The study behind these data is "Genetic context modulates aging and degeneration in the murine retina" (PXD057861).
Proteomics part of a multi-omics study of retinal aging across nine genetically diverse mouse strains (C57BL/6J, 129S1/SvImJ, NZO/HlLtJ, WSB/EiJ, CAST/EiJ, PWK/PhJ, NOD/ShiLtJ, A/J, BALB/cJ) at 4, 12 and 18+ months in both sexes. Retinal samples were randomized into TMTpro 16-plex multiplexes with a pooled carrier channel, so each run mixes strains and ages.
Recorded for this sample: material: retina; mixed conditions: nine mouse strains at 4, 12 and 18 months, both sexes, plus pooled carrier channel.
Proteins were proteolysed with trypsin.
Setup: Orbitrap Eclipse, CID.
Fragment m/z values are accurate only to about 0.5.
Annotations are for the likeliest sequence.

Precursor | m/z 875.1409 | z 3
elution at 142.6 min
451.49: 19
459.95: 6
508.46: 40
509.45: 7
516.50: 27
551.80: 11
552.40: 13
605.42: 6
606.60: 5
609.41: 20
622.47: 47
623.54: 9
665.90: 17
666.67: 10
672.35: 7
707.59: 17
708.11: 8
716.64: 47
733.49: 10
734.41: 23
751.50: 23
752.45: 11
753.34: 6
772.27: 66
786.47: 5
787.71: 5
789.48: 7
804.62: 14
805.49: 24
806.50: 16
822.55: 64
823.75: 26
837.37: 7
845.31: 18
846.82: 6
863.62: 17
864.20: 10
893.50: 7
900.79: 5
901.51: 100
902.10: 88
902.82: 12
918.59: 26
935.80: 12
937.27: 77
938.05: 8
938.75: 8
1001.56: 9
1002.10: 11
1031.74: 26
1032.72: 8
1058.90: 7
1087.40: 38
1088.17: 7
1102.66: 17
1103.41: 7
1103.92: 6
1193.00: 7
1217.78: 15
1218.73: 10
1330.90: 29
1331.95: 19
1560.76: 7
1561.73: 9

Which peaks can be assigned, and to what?
451.49 -> y1; 508.46 -> y2; 622.47 -> y3; 751.50 -> y4; 822.55 -> y5; 789.48 -> b4; 1031.74 -> b6; 516.50 -> b6 2+; 1102.66 -> b7; 1217.78 -> b8; 609.41 -> b8 2+; 1330.90 -> b9; 665.90 -> b9 2+; 716.64 -> b10 2+; 1560.76 -> b11; 937.27 -> b14 2+; 1001.56 -> b15 2+; 1058.90 -> b16 2+; 1087.40 -> b17 2+; 605.42 -> y3-NH3; 733.49 -> y4-H2O; 734.41 -> y4-NH3; 804.62 -> y5-H2O; 805.49 -> y5-NH3; 707.59 -> b10-H2O 2+; 772.27 -> b11-H2O 2+; 901.51 -> b13 2+ or b5-NH3; 509.45 -> y2 isotope; 623.54 -> y3 isotope; 752.45 -> y4 isotope; 806.50 -> y5-NH3 isotope; 823.75 -> y5 isotope; 1032.72 -> b6 isotope; 1218.73 -> b8 isotope; 1331.95 -> b9 isotope

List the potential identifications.
[+304.2071]-NLEQEIADLTEQIAENGK[+304.2071] (very strong, 99%)

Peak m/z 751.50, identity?
The signal at m/z 751.50 is annotated y4: the last 4 residues (ENGK), charge 1+.

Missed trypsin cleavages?
No missed cleavages.

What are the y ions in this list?
y1, y2, y3, y4 and y5.

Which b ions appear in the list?
b4, b6, b7, b8, b9, b10, b11, b14, b15, b16 and b17.